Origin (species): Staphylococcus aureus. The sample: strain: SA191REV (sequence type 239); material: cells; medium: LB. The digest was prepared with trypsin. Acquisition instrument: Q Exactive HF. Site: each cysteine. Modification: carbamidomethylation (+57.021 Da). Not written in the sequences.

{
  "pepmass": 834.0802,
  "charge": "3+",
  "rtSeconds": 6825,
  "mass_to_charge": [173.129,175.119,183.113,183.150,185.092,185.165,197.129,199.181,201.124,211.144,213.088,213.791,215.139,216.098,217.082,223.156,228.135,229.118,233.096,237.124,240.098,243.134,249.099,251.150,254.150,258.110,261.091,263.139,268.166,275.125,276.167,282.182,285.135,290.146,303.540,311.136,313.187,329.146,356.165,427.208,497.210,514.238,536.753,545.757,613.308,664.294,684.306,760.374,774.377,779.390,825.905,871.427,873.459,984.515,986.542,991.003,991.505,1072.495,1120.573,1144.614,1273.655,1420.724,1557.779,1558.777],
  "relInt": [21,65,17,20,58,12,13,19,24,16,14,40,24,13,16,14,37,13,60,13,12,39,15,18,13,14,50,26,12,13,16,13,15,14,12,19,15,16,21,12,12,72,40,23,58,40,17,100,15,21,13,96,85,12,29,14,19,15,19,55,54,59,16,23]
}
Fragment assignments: y1+ +R at 175.119; y2+ +D at 290.146; y3+ +H at 427.208; y4+ +S at 514.238; y5+ +V at 613.308; y6+ +F at 760.374; y7+ +L at 873.459; y8+ +I at 986.542; y10+ +GT at 1144.614; y11+ +E at 1273.655; y12+ +F at 1420.724; y13+ +H at 1557.779; y13++ at 779.390; y19++ at 1120.573; b2+ +EM at 261.091; y4-NH3+ at 497.210; y17-NH3++ at 991.003; b3-H2O+ at 356.165; b6-H2O+ at 684.306; a2+ at 233.096; internal TI-H2O at 197.129; internal TI at 215.139; internal EQ-H2O at 240.098; internal LE at 243.134; internal EQ at 258.110; internal HF at 285.135; internal EQA-H2O at 311.136; internal QAL at 313.187; internal EQA at 329.146; y17-NH3++ isotope at 991.505; y13+ isotope at 1558.777
Candidate peptides:
1. EMLEQALQHFEGTILFVSHDR [high]
Elemental formula: C111H170N30O34S | Theoretical neutral mass: 2499.2216 Da | Bond coverage: 13 of 20 | Residues whose order the peaks leave open: E1-M2, L3-Q8, G12-T13